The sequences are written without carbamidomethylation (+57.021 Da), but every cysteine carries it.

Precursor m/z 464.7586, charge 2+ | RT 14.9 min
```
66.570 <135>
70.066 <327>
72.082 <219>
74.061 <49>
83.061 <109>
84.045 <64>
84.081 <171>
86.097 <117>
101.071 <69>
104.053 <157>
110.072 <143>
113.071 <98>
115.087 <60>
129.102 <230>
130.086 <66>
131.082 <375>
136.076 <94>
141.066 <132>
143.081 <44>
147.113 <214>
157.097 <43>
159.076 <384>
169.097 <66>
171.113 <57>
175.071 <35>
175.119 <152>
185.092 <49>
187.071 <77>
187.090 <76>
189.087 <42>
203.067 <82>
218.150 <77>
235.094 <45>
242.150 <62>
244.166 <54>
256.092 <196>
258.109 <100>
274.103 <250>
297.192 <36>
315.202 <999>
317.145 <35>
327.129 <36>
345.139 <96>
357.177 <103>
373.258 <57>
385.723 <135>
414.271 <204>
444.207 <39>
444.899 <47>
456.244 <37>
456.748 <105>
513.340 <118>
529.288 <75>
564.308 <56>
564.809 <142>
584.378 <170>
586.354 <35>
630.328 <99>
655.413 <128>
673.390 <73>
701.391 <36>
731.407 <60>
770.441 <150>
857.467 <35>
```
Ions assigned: y1 147.113, y2 218.150, y3 315.202, y4 414.271, y5 513.340, y6 584.378, y7 655.413, y8 770.441, y8^2 385.723, y9 857.467, b2 159.076, b3 274.103, b4 345.139, y1-H2O 129.102, y1-NH3 130.086, y3-H2O 297.192, b2-H2O 141.066, b3-H2O 256.092, b4-H2O 327.129, a2 131.082, a4 317.145, precursor-NH3^2 456.244, internal AA-CO 115.087, internal AA 143.081, internal PA 169.097, internal AV 171.113, internal SD-CO 175.071, internal DA 187.071, internal SD 203.067, internal AAV 242.150, internal DAA 258.109, internal DAAV 357.177, imm. P 70.066, imm. V 72.082, imm. K-NH3 84.081
Candidates: {"ASDAAVVPAK": 0.99}
Modifications: none
Precursor error: +0.1 ppm
Matched intensity: 70%
Protein's organism: Myxococcus xanthus
Neutral mass: 927.503 Da
Order not fixed by the main ion series: none

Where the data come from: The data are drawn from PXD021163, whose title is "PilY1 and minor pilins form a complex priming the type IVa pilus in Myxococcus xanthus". Derived from Myxococcus xanthus DK 1622. Sample conditions: strain: DK1622 derivative. Protease: trypsin. Spectrometer: Q Exactive.